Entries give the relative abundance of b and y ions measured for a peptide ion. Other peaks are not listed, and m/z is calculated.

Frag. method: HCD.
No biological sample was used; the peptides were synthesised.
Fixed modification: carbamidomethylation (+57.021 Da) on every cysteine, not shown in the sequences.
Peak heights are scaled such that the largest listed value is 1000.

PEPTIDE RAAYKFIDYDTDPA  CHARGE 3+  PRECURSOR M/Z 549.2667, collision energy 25
[187.108,485] = y2 | [299.183,7] = b3 | [302.135,19] = y3 | [369.208,5] = b6++ | [425.750,17] = b7++ | [462.246,13] = b4 |
[483.264,26] = b8++ | [564.795,26] = b9++ | [590.341,22] = b5 | [622.309,70] = b10++ | [672.833,27] = b11++ | [730.346,1000] = b12++ |
[737.409,11] = b6 | [850.493,23] = b7 | [965.520,17] = b8

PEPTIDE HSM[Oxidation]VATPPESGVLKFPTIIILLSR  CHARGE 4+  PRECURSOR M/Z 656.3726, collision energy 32
[175.119,261] = y1 | [225.098,114] = b2 | [262.151,229] = y2 | [322.147,131] = b6++ | [375.235,645] = y3 | [471.202,216] = b4 |
[488.319,1000] = y4 | [513.340,147] = y9++ | [542.239,228] = b5 | [601.403,974] = y5 | [643.287,817] = b6 | [660.735,400] = y18+++ |
[714.487,502] = y6 | [799.406,134] = b15++ | [827.571,127] = y7 | [829.024,221] = y15++ | [893.545,143] = y16++ | [898.456,162] = b17++ |
[942.072,484] = y17++ | [954.998,219] = b18++ | [990.598,148] = y18++ | [1025.672,413] = y9 | [1172.740,184] = y10

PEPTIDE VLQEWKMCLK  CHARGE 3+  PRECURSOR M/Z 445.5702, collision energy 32
[147.113,465] = y1 | [213.160,252] = b2 | [260.197,251] = y2 | [340.185,75] = y5++ | [341.218,33] = b3 | [420.228,553] = y3 |
[433.225,213] = y6++ | [497.746,76] = y7++ | [551.268,1000] = y4 | [561.775,343] = y8++ | [618.317,664] = y9++ | [679.363,598] = y5 |
[865.442,833] = y6 | [994.485,816] = y7 | [1122.543,43] = y8

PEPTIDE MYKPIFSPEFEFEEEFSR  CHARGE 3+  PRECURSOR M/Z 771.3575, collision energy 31
[175.119,154] = y1 | [262.151,201] = y2 | [295.111,57] = b2 | [409.219,198] = y3 | [423.206,65] = b3 | [472.211,52] = y7++ |
[482.752,67] = b8++ | [538.262,306] = y4 | [547.273,87] = b9++ | [633.343,91] = b5 | [667.305,673] = y5 | [685.328,103] = b11++ |
[723.315,203] = y11++ | [780.411,152] = b6 | [796.347,701] = y6 | [867.443,345] = b7 | [943.416,1000] = y7 | [945.433,105] = y15++ |
[964.496,73] = b8 | [1072.458,360] = y8 | [1093.539,351] = b9 | [1219.527,349] = y9 | [1348.569,71] = y10 | [1369.650,118] = b11 |
[1445.622,80] = y11

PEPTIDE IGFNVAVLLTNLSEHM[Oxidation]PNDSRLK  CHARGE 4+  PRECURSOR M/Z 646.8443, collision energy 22
[171.113,256] = b2 | [318.181,106] = b3 | [531.293,211] = b5 | [590.965,233] = y15+++ | [628.660,331] = y16+++ | [661.682,231] = y17+++ |
[665.314,559] = y11++ | [685.362,816] = y18+++ | [701.398,379] = b7 | [718.384,155] = y19+++ | [721.856,138] = y12++ | [756.399,312] = y20+++ |
[778.878,395] = y13++ | [805.421,849] = y21+++ | [814.482,298] = b8 | [824.429,1000] = y22+++ | [829.402,886] = y14++ | [885.944,389] = y15++ |
[942.486,184] = y16++

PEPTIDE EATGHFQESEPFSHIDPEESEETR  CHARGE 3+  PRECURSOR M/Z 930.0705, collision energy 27
[276.167,103] = y2 | [496.215,109] = b5 | [621.284,55] = y5 | [643.283,72] = b6 | [671.299,231] = y11++ | [714.815,88] = y12++ |
[792.839,350] = b14++ | [836.876,499] = y14++ | [849.381,184] = b15++ | [900.385,103] = b8 | [906.895,458] = b16++ | [944.913,66] = y16++ |
[976.422,1000] = y8 | [1073.464,204] = y18++ | [1091.449,605] = y9 | [1116.459,304] = b10 | [1146.998,200] = y19++ | [1204.533,278] = y10 |
[1341.592,96] = y11

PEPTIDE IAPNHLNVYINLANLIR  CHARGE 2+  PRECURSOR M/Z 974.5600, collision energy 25
[175.119,30] = y1 | [185.128,6] = b2 | [288.203,8] = y2 | [401.287,6] = y3 | [515.330,11] = y4 | [533.283,59] = b5 |
[586.367,21] = y5 | [646.367,107] = b6 | [699.451,16] = y6 | [760.410,26] = b7 | [776.952,95] = y13++ | [813.494,40] = y7 |
[833.973,10] = y14++ | [859.478,68] = b8 | [882.499,1000] = y15++ | [918.018,119] = y16++ | [926.578,33] = y8 | [1022.542,35] = b9 |
[1089.641,130] = y9 | [1135.626,24] = b10 | [1188.710,51] = y10 | [1249.669,14] = b11 | [1302.753,168] = y11 | [1415.837,90] = y12 |
[1433.790,9] = b13 | [1552.896,22] = y13 | [1666.939,13] = y14 | [1774.001,12] = b16

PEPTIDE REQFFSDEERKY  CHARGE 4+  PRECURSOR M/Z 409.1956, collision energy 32
[182.081,144] = y1 | [199.111,20] = y4+++ | [207.608,41] = b3++ | [233.642,14] = y3++ | [286.151,407] = b2 | [298.164,26] = y4++ |
[310.176,44] = y2 | [354.677,20] = b5++ | [362.685,116] = y5++ | [398.193,16] = b6++ | [414.210,1000] = b3 | [420.198,187] = y6++ |
[455.706,46] = b7++ | [463.714,810] = y7++ | [466.277,150] = y3 | [537.249,254] = y8++ | [561.278,419] = b4 | [595.320,292] = y4 |
[610.783,30] = y9++ | [708.346,20] = b5 | [724.362,355] = y5 | [839.389,313] = y6 | [910.405,31] = b7 | [926.421,385] = y7 |
[1073.490,23] = y8

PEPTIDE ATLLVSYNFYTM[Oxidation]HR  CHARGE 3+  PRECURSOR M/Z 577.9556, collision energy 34
[173.092,556] = b2 | [175.119,373] = y1 | [280.634,18] = y4++ | [286.176,205] = b3 | [312.178,313] = y2 | [362.166,62] = y5++ |
[399.260,164] = b4 | [435.700,132] = y6++ | [459.213,196] = y3 | [492.721,356] = y7++ | [498.329,14] = b5 | [560.261,830] = y4 |
[574.253,354] = y8++ | [617.769,697] = y9++ | [667.303,516] = y10++ | [723.324,1000] = y5 | [723.845,200] = y11++ | [780.387,51] = y12++ |
[870.393,570] = y6 | [984.436,532] = y7 | [1147.499,167] = y8 | [1234.531,379] = y9 | [1333.599,79] = y10

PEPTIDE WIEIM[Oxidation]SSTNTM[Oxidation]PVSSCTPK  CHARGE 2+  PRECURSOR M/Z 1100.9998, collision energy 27
[147.113,11] = y1 | [244.166,314] = y2 | [300.171,253] = b2 | [345.213,99] = y3 | [429.213,516] = b3 | [505.244,83] = y4 |
[542.297,163] = b4 | [592.276,201] = y5 | [679.308,491] = y6 | [689.333,122] = b5 | [776.365,63] = b6 | [778.376,38] = y7 |
[830.355,58] = y15++ | [863.397,35] = b7 | [875.429,1000] = y8 | [886.897,86] = y16++ | [951.418,34] = y17++ | [964.444,18] = b8 |
[1022.465,177] = y9 | [1078.487,41] = b9 | [1123.512,175] = y10 | [1179.535,49] = b10 | [1237.555,180] = y11 | [1326.570,88] = b11 |
[1338.603,189] = y12 | [1425.635,167] = y13 | [1512.667,323] = y14 | [1522.692,21] = b13 | [1659.702,213] = y15 | [1772.786,55] = y16 |
[1901.829,22] = y17

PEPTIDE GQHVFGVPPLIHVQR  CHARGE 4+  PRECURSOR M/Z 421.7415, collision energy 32
[175.119,130] = y1 | [186.087,14] = b2 | [201.627,9] = y3++ | [270.156,150] = y4++ | [288.180,31] = y7+++ | [303.178,102] = y2 |
[313.656,20] = b6++ | [320.531,257] = y8+++ | [323.146,254] = b3 | [326.698,117] = y5++ | [383.240,98] = y6++ | [402.246,197] = y3 |
[422.215,142] = b4 | [431.767,946] = y7++ | [480.293,1000] = y8++ | [539.305,500] = y4 | [558.338,35] = y10++ | [569.283,39] = b5 |
[626.305,348] = b6 | [652.389,415] = y5 | [725.373,85] = b7 | [765.473,217] = y6 | [862.526,379] = y7 | [959.578,8] = y8

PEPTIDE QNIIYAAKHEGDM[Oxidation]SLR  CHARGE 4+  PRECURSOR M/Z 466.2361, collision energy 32
[175.119,441] = y1 | [243.109,84] = b2 | [288.203,189] = y2 | [356.193,171] = b3 | [375.235,340] = y3 | [387.189,68] = y10+++ |
[410.868,161] = y11+++ | [465.222,462] = y12+++ | [480.714,479] = y8++ | [502.917,175] = y13+++ | [522.270,196] = y4 | [544.761,189] = y9++ |
[580.280,489] = y10++ | [584.809,88] = b10++ | [615.798,1000] = y11++ | [694.319,285] = y6 | [697.330,996] = y12++ | [753.872,206] = y13++ |
[823.361,245] = y7 | [960.420,338] = y8